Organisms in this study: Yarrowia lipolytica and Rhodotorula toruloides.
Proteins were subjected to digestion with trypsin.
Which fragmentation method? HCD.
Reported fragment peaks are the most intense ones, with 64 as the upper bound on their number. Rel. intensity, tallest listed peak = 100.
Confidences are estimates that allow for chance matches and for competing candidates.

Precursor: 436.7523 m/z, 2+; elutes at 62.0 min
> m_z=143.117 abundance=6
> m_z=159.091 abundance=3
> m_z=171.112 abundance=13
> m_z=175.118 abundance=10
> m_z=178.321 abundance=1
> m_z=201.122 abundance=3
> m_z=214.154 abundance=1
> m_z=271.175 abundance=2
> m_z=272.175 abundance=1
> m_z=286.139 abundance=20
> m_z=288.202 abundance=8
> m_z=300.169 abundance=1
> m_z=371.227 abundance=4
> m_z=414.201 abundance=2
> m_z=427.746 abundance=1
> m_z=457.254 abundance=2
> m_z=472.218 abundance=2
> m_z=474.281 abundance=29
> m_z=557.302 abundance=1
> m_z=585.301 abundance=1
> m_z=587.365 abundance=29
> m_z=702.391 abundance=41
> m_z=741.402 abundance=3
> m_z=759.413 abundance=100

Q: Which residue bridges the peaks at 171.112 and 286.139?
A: gap=115.027; residue=aspartate (D); residue mass=115.027

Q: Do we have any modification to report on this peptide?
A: No, nothing to report.

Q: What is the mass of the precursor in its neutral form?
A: Take the m/z, subtract 1.00728, multiply what remains by 2, and you get 871.490 Da.

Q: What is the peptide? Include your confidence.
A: LGDLWIR (very high)

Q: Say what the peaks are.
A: a2 = 143.117 | immonium W = 159.091 | b2 = 171.112 | y1 = 175.118 | y2-NH3 = 271.175 | internal LW-CO = 272.175 | b3 = 286.139 | y2 = 288.202 | internal LW = 300.169 | parent-H2O++ = 427.746 | y3-NH3 = 457.254 | internal GDLW = 472.218 | y3 = 474.281 | a5 = 557.302 | b5 = 585.301 | y4 = 587.365 | y5 = 702.391 | y6-H2O = 741.402 | y6 = 759.413

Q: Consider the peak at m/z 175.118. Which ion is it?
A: The peak at m/z 175.118 is the ion y1, which here means the last residue (R), charge 1+.

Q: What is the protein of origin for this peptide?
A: E2 ubiquitin-conjugating enzyme (Rt10032_c03g1517, A0A511KAW0, Rhodotorula toruloides), residues 200 to 206; number of other genes with the same peptide: 2.

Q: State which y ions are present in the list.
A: y1, y2, y3, y4, y5 and y6.